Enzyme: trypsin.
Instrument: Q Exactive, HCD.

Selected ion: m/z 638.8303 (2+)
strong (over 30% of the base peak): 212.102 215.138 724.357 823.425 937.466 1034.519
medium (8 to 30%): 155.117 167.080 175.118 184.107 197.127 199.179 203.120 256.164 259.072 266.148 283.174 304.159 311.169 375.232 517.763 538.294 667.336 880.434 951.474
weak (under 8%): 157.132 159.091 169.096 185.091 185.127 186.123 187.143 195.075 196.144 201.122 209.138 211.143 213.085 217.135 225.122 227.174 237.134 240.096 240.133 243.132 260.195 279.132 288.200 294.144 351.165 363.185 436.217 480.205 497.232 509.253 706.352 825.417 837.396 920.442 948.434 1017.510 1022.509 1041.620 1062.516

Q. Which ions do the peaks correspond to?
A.
  175.118 y1
  288.200 y2
  375.232 y3
  538.294 y4
  667.336 y5
  724.357 y6
  823.425 y7
  937.466 y8
  1034.519 y9
  517.763 y9²⁺
  243.132 b2
  706.352 y6-H2O
  920.442 y8-NH3
  509.253 y9-NH3²⁺
  225.122 b2-H2O
  436.217 b4-H2O
  215.138 a2
  184.107 PN-CO internal
  201.122 SL internal
  211.143 LP internal
  212.102 PN internal
  311.169 PNV internal
  497.232 PNVGE internal

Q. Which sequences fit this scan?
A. ELPNVGEYSLR
How sure: confident
Lower-ranked matches: none

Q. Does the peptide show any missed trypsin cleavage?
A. Missed sites: 0.

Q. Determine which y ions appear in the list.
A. y1, y2, y3, y4, y5, y6, y7, y8 and y9.

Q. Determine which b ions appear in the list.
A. b2.